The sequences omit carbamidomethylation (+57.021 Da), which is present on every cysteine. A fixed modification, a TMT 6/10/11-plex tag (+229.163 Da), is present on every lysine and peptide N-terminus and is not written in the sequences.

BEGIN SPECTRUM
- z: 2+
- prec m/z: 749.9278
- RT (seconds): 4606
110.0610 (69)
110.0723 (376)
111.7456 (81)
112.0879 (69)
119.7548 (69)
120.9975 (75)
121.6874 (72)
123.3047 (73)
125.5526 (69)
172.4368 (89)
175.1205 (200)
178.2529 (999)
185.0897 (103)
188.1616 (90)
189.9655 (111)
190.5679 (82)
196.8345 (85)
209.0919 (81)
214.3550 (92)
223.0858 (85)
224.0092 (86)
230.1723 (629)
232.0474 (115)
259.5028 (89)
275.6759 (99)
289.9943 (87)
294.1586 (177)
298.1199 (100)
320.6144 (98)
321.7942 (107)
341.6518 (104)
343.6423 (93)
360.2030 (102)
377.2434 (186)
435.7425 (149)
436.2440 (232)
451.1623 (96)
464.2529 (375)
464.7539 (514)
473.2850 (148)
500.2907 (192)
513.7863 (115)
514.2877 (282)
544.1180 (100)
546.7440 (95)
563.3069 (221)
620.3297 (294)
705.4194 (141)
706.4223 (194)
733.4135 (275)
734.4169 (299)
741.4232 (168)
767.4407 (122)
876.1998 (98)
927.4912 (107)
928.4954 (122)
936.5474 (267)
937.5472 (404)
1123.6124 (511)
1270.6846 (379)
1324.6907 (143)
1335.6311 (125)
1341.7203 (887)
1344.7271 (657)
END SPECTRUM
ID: FGEGLHGVIQGR
P(correct): 99%
Monoisotopic mass: 1497.8255 Da
Error: +10.4 ppm
Explained intensity: 31%
Cleavages seen: 9 of 11
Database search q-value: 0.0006
Protein's organism: Desulfitobacterium hafniense
Observed mass: 1497.841 Da
Stretches of unproven order: G2-E3, Q10-G11
Peak annotations:
y1: 175.1205
y3: 360.2030
y4: 473.2850
y9: 936.5474
b1: 377.2434
b3: 563.3069
b4: 620.3297
b5: 733.4135
b6 2+: 435.7425
b7: 927.4912
b7 2+: 464.2529
b8 2+: 513.7863
a5: 705.4194
internal-HGV: 294.1586
imm. H: 110.0723
imm. R-NH3: 112.0879
intact tag: 230.1723
b7 isotope: 928.4954

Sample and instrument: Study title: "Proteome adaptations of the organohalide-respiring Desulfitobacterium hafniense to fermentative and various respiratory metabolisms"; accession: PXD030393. Derived from Desulfitobacterium hafniense DCB-2. Sample details: strain: DCB-2; material: cells; extract: OFF-Gel peptide fraction; fraction: 10. The digesting enzyme was trypsin. Fragmentation by HCD; spectra measured on Orbitrap Fusion Lumos.